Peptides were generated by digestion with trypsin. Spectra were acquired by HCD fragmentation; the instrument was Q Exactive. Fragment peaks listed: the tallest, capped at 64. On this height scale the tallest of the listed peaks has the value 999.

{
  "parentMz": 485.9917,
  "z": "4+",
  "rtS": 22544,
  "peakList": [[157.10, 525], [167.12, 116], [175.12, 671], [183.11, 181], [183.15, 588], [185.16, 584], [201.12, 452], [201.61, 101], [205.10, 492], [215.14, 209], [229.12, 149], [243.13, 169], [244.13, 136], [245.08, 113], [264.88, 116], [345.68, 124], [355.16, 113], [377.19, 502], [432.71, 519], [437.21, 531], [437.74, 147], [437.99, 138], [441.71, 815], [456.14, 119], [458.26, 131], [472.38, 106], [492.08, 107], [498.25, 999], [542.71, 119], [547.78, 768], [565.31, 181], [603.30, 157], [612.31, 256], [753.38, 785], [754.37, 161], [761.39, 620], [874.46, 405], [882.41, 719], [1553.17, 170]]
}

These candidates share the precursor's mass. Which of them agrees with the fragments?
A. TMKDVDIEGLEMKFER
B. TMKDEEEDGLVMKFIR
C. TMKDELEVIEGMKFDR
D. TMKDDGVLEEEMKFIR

Option C, TMKDELEVIEGMKFDR. Counting the matched b and y ions gives 1 for A, 1 for B, 10 for C and 1 for D.

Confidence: 99%
What each peak is:
175.12: y1
201.12: internal EV-CO
205.10: a2
215.14: internal EL-CO
229.12: internal EV
243.13: internal EL
244.13: internal KD
245.08: internal DE
377.19: y6^2
432.71: y7-H2O^2
437.21: y3
441.71: y7^2
498.25: y8^2
547.78: y9^2
565.31: y4
603.30: y10-H2O^2
612.31: y10^2
753.38: y6
882.41: y7